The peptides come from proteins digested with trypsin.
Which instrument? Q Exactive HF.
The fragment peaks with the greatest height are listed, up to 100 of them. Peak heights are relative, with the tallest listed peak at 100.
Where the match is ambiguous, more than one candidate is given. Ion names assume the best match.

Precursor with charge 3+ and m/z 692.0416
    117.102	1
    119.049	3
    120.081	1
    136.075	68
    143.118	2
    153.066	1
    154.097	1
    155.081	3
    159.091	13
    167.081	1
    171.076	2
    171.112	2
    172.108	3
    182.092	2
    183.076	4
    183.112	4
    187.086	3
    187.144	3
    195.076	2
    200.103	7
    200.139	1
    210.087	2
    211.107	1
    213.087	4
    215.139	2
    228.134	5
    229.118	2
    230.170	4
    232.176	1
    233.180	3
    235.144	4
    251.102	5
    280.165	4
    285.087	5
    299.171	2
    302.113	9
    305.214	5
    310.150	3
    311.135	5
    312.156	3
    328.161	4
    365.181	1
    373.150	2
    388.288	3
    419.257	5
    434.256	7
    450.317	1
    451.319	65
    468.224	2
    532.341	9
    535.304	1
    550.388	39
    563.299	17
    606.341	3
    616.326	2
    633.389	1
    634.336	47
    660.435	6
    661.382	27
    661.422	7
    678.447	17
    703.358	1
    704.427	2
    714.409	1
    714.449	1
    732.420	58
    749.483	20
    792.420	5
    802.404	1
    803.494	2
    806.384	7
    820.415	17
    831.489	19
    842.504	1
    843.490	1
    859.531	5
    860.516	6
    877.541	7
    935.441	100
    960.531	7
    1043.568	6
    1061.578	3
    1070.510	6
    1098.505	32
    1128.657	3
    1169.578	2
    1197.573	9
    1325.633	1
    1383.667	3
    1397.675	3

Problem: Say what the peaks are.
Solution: 451.319: y1 | 550.388: y2 | 678.447: y3 | 749.483: y4 | 877.541: y5 | 434.256: b1 | 563.299: b2 | 634.336: b3 | 820.415: b4 | 935.441: b5 | 1098.505: b6 | 1197.573: b7 | 1325.633: b8 | 660.435: y3-H2O | 661.422: y3-NH3 | 860.516: y5-NH3 | 616.326: b3-H2O | 802.404: b4-H2O | 535.304: a2 | 606.341: a3 | 792.420: a4 | 1070.510: a6 | 1169.578: a7 | 172.108: int(QA-CO) | 200.103: int(QA) | 200.139: int(VQ-CO) | 228.134: int(VQ) | 299.171: int(VQA) | 302.113: int(WD) | 328.161: int(QAQ) | 373.150: int(AWD) | 136.075: imm(Y) | 159.091: imm(W) | 305.214: tag ion

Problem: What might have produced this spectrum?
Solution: (+304.21)-EEAWDYVQAQVK(+304.21) [very high, 99%]

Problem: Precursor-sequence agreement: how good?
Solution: That is an error of +0.1 ppm, since the calculated m/z is 692.0415.

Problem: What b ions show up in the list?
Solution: b1, b2, b3, b4, b5, b6, b7 and b8.

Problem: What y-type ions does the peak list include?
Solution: y1, y2, y3, y4 and y5.

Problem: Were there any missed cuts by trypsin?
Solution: Zero.